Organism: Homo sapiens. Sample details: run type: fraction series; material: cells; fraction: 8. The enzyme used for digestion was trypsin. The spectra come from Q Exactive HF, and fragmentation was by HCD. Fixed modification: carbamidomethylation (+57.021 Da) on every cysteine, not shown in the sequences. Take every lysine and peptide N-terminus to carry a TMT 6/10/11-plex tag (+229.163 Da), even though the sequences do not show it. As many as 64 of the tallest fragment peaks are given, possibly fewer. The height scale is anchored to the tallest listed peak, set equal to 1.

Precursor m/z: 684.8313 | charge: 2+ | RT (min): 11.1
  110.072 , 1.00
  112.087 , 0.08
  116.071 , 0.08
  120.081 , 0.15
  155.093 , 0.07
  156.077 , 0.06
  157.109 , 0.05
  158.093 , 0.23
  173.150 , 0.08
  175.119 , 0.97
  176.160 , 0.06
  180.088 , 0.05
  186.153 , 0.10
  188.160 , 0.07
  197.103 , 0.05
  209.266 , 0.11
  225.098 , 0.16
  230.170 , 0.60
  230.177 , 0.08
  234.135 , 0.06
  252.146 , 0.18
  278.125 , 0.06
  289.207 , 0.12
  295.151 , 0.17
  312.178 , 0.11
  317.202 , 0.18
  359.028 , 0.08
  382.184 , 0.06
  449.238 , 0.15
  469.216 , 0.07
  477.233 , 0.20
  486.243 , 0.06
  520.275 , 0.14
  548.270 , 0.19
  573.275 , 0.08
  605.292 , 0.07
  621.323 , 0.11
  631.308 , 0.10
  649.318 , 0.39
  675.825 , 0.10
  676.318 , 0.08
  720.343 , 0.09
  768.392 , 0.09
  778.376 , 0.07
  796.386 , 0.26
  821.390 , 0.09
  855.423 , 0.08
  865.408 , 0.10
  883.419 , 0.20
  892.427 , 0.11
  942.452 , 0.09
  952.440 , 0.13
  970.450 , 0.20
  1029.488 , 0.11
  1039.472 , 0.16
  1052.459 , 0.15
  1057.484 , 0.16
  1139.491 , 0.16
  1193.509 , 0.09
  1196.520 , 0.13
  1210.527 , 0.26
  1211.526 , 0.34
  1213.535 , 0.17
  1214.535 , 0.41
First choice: SCATFSSSHR
ID confidence: near certain, 99%
Modified residues: only the fixed ones
Chemical formula: C53[13C]4H90N17[15N]O19S
Theoretical neutral mass: 1367.6455 Da
Precursor mass error: +1.9 ppm
Intensity explained: 73%
Bonds covered: 9 of 9
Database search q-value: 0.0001
Source protein: Protein transport protein Sec31A (SEC31A, O94979)
Residues: 59-68
Protein's organism: Homo sapiens
Observed mass: 1367.648 Da
Residues the ladder does not order: none
Fragment annotation:
110.072 → immonium H
112.087 → immonium R-NH3
120.081 → immonium F
157.109 → y1-H2O
158.093 → y1-NH3
175.119 → y1
197.103 → int SH-CO
225.098 → int SH
230.170 → intact tag
289.207 → a1
295.151 → y2-NH3
312.178 → y2
317.202 → b1
382.184 → y3-NH3
449.238 → a2
469.216 → y4-NH3
477.233 → b2
486.243 → y4
520.275 → a3
548.270 → b3
573.275 → y5
621.323 → a4
631.308 → b4-H2O
649.318 → b4
675.825 → precursor-H2O²⁺
676.318 → precursor-NH3²⁺
720.343 → y6
768.392 → a5
778.376 → b5-H2O
796.386 → b5
821.390 → y7
855.423 → a6
865.408 → b6-H2O
883.419 → b6
892.427 → y8
942.452 → a7
952.440 → b7-H2O
970.450 → b7
1029.488 → a8
1039.472 → b8-H2O
1052.459 → y9
1057.484 → b8